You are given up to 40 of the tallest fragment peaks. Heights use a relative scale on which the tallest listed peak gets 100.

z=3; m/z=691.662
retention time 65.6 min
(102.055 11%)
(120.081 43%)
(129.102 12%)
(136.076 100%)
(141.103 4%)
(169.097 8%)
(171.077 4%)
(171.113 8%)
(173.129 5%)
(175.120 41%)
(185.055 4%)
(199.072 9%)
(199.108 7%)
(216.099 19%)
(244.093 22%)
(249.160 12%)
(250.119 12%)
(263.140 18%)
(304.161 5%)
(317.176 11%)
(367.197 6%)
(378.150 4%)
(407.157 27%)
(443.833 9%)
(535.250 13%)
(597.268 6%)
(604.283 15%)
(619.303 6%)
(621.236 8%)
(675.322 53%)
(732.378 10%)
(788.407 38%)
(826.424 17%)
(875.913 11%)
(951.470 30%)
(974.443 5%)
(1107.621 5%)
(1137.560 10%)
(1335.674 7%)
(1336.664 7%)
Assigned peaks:
175.120  y1
304.161  y2
604.283  y4
675.322  y5
788.407  y6
951.470  y7
1137.560  y9
1335.674  y11
244.093  b2
407.157  b3
621.236  b5-18
216.099  a2
171.113  int(PT-28)
199.108  int(PT)
263.140  int(VY)
102.055  E immonium
136.076  Y immonium
Putative peptide: NEYMTVPTSVYIANWER
Estimated confidence: 99%
PTMs: none; Monoisotopic mass: 2071.9673 Da; Intensity explained: 65%; Protein match: Uncharacterized protein (HMPREF9195_01499, A0AA87TEI0); Location: 205-221; Observed mass: 2071.964 Da; Order not fixed by the main ion series: N1-E2, M4-V6, P7-T8, S9-V10, N14-W15

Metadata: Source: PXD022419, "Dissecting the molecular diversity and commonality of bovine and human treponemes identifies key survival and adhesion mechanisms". Recorded for this sample: material: cell pellet. The protein sample was treated with trypsin for digestion. Acquisition instrument: Q Exactive.